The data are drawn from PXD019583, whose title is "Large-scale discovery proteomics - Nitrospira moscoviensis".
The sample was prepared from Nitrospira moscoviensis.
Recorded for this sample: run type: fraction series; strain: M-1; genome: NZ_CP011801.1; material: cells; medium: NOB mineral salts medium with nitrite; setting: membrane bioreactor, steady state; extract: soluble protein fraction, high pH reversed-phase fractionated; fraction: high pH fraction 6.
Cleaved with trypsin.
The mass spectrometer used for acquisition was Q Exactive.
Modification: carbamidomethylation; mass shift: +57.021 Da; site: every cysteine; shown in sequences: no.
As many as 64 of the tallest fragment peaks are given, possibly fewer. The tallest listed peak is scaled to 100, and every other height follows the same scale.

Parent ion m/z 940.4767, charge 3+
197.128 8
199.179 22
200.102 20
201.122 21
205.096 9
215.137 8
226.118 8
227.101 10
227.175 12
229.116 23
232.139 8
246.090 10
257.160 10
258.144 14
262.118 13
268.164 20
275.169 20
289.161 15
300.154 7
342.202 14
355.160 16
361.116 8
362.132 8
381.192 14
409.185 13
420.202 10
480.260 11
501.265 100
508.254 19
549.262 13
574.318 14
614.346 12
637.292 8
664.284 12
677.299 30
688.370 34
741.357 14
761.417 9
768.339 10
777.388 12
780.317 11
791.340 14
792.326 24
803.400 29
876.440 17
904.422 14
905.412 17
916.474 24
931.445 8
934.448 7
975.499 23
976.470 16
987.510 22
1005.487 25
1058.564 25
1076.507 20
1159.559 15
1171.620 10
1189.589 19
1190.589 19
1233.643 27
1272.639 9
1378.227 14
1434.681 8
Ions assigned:
ion	m/z
a2	201.12
internal APG	226.12
b2	229.12
y2-H2O	257.16
y2-NH3	258.14
internal PGL	268.16
y2	275.17
b3	342.20
internal PEQ	355.16
internal NMD	361.12
y4	501.27
y5	614.35
y6	761.42
y7	876.44
b8	934.45
y8	975.50
b9	1005.49
b11	1159.56
y10	1189.59
y10 iso1	1190.59
b12	1272.64
y12	1434.68
Peptide call: DILDKYDAAPGLINMDVVDFLPEQK
Posterior probability: 0.99
Close rivals: none in contention
Modifications: none; Calculated mass: 2818.4099 Da; Intensity explained: 40%; Bonds covered: 14 of 24; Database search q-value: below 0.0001; Organism: Nitrospira moscoviensis